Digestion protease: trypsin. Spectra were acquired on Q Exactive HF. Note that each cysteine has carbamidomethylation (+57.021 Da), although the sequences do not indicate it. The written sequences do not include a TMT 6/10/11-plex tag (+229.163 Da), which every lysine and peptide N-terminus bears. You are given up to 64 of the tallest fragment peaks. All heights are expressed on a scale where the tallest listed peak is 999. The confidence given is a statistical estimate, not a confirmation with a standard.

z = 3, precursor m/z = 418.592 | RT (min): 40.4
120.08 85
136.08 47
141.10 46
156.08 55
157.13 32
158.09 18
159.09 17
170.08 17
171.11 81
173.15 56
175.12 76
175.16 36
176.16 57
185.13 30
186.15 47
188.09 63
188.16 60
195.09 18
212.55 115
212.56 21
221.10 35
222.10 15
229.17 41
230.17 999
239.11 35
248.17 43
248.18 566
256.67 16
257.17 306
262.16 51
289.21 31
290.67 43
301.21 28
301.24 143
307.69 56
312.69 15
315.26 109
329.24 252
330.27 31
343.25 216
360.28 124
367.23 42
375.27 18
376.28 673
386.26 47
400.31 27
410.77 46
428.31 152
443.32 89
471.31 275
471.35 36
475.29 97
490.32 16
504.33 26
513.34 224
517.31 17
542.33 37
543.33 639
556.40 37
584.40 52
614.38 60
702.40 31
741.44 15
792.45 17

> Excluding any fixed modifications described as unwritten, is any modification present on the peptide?
No.

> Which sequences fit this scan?
- VVDPTHK, very high

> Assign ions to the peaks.
376.28 = y1; 513.34 = y2; 257.17 = y2(2+); 614.38 = y3; 307.69 = y3(2+); 329.24 = b1; 428.31 = b2; 543.33 = b3; 741.44 = b5; 301.24 = a1; 400.31 = a2; 230.17 = whole tag

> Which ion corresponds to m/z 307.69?
The identity of the m/z 307.69 peak is y3(2+): the last 3 residues (THK), charge 2+.